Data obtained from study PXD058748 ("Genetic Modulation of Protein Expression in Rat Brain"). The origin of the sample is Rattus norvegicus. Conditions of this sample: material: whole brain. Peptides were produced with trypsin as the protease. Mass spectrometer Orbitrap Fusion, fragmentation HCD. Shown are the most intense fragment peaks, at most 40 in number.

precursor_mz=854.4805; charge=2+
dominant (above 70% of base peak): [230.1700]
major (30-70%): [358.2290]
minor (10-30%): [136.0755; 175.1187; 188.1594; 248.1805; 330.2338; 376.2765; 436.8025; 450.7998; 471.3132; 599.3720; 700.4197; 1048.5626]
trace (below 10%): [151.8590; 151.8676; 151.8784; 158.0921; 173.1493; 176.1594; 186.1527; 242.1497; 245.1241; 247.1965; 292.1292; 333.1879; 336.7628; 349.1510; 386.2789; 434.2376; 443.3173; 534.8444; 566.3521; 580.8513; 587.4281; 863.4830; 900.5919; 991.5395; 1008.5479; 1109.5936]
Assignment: [+229.1629]-QLQTYQGILTASR (99%)
Modifications: a TMT 6/10/11-plex tag on the N-terminus
Precursor error: -3.1 ppm
Matched intensity: 65%
Protein match: Protein phosphatase Slingshot homolog 3 (Ssh3, Q5XIS1)
Taxon: Rattus norvegicus
Order not fixed by the main ion series: A11-S12
Ion assignments: y1 175.1187; y3 333.1879; y4 434.2376; y9 1008.5479; y10 1109.5936; b1 358.2290; b2 471.3132; b3 599.3720; b4 700.4197; b5 863.4830; b6 991.5395; b7 1048.5626; y1-NH3 158.0921; y2-NH3 245.1241; a1 330.2338; a2 443.3173; internal LQ 242.1497; internal YQ 292.1292; internal YQG 349.1510; Imm-Y 136.0755; intact tag 230.1700